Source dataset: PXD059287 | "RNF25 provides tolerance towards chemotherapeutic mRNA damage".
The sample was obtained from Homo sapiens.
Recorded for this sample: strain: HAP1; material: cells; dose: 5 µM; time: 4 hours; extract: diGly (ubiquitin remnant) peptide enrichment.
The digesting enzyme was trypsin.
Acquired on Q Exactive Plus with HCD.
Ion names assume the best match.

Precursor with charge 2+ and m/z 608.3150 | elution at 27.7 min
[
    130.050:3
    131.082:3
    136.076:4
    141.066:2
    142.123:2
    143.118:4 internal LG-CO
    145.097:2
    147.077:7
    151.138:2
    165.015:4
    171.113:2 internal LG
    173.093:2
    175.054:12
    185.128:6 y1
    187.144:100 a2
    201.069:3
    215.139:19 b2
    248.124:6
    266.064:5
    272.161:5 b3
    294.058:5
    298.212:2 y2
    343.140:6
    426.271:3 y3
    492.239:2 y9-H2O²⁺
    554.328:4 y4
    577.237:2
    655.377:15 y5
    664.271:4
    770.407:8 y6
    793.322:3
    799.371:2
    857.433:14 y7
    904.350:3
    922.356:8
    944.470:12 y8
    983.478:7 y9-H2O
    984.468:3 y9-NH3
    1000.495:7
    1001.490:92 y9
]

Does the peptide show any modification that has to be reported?
Yes, as follows: a heavy SILAC label on R11.

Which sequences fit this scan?
TLGSSDTQQLR(+10) - very high

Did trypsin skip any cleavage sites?
No missed cleavages.